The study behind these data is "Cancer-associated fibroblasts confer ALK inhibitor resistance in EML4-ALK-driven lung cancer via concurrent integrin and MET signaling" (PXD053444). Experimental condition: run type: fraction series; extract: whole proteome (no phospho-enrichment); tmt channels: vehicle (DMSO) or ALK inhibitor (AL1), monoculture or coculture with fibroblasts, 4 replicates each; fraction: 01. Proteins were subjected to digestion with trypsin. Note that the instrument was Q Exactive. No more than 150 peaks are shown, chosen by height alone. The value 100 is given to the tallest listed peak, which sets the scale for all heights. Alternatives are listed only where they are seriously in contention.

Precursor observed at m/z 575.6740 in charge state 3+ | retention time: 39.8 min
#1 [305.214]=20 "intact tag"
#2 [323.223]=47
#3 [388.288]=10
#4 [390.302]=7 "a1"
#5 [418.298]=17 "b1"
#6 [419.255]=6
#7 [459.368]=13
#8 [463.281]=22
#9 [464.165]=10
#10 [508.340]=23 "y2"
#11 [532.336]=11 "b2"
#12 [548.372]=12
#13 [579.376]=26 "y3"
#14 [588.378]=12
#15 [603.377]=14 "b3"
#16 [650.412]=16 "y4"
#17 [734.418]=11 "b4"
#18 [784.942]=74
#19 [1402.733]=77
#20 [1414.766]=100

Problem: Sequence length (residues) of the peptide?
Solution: It has 11 residues.

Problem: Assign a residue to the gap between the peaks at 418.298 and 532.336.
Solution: The match is asparagine (N): gap 114.038, residue mass 114.043.

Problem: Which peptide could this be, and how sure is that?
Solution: (+304.21)-LNAMANRAAGK(+304.21) (0.99)

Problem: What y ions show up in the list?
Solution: y2, y3 and y4.

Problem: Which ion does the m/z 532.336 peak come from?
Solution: m/z 532.336: b2, the first 2 residues (LN), charge 1+.

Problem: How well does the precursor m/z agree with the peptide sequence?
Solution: Calculation gives m/z 575.6744, hence an error of -0.6 ppm.